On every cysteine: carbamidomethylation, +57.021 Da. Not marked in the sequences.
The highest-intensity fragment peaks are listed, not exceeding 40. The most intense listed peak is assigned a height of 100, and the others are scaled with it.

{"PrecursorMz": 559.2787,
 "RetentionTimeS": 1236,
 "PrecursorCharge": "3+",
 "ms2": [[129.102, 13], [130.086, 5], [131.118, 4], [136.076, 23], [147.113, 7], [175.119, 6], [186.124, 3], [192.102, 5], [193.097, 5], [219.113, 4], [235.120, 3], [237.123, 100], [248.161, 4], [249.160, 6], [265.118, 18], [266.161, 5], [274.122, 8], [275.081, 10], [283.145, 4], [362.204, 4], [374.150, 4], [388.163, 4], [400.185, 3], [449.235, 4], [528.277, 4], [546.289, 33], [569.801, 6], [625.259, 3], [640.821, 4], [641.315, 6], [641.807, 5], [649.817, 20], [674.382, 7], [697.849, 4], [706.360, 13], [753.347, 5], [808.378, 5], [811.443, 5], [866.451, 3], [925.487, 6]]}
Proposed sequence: TYICNVNHKPSNTK (confidence 0.99)
Chemical formula: C71H114N22O23S
Matched intensity: 81%
Backbone bonds with an ion: 11 of 13
Observed mass: 1674.814 Da
Stretches of unproven order: T1-Y2, N5-V6
Assigned peaks:
147.113 → y1
248.161 → y2
362.204 → y3
449.235 → y4
546.289 → y5
674.382 → y6
811.443 → y7
925.487 → y8
569.801 → y10 2+
649.817 → y11 2+
706.360 → y12 2+
265.118 → b2
129.102 → y1-H2O
130.086 → y1-NH3
528.277 → y5-H2O
697.849 → y12-NH3 2+
237.123 → a2
266.161 → internal HK
274.122 → internal IC
275.081 → internal CN
374.150 → internal CNV
388.163 → internal ICN
400.185 → internal PSNT
136.076 → Imm-Y

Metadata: organism=Homo sapiens. The fragments were produced by HCD.